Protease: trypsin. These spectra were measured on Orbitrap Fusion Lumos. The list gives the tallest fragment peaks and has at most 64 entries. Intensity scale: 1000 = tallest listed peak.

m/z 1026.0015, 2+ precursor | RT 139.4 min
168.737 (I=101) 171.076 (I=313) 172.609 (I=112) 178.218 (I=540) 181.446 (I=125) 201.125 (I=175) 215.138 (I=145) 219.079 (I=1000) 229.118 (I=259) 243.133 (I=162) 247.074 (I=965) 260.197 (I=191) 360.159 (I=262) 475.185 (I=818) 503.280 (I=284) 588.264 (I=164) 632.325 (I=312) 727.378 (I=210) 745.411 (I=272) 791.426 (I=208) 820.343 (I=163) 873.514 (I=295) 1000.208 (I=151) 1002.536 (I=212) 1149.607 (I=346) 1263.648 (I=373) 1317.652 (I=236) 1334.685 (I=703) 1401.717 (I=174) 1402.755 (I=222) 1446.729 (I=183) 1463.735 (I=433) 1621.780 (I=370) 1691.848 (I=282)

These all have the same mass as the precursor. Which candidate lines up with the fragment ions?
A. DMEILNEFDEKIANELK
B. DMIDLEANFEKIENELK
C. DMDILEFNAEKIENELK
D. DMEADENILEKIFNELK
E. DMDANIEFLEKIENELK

B, which is DMIDLEANFEKIENELK.

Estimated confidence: 0.99
Matched peaks: 201.125: internal ID-CO; 215.138: internal LE-CO; 219.079: a(2); 229.118: internal ID; 243.133: internal LE; 247.074: b(2); 260.197: y(2); 360.159: b(3); 475.185: b(4); 503.280: y(4); 588.264: b(5); 632.325: y(5); 745.411: y(6); 873.514: y(7); 1002.536: y(8); 1149.607: y(9); 1263.648: y(10); 1317.652: y(11)-NH3; 1334.685: y(11); 1446.729: y(12)-NH3; 1463.735: y(12); 1691.848: y(14)